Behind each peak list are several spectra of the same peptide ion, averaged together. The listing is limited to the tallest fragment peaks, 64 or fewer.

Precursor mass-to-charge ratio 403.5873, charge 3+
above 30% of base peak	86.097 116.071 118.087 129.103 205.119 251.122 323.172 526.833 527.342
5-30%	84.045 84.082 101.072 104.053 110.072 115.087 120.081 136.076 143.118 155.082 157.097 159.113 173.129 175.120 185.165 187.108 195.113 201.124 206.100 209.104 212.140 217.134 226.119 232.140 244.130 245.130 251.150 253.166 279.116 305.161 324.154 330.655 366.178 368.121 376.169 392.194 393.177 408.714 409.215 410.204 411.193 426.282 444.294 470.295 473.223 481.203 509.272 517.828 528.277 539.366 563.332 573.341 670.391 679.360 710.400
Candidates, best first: {"GVLRIPEGLVR": 0.99}
Mods: none
Chemical formula: C54H97N17O14
Monoisotopic mass: 1207.7401 Da
Matched intensity: 38%
Cleavages seen: 7 of 10
Source protein: Zinc chaperone YeiR (yeiR, P33030)
Taxon: Escherichia coli
Residues the ladder does not order: G1-V2, G8-V10
Peak assignments: 84.05 immonium E-H2O; 86.10 immonium L/I; 129.10 a2+; 157.10 b2+; 175.12 y1+; 426.28 b4+; 444.29 y4+; 470.30 y8++; 517.83 b10++; 526.83 y9++; 527.34 y9++ 13C; 539.37 b5+; 573.34 y5+; 670.39 y6+

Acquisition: The sample was obtained from Escherichia coli. How were the ions fragmented? By HCD.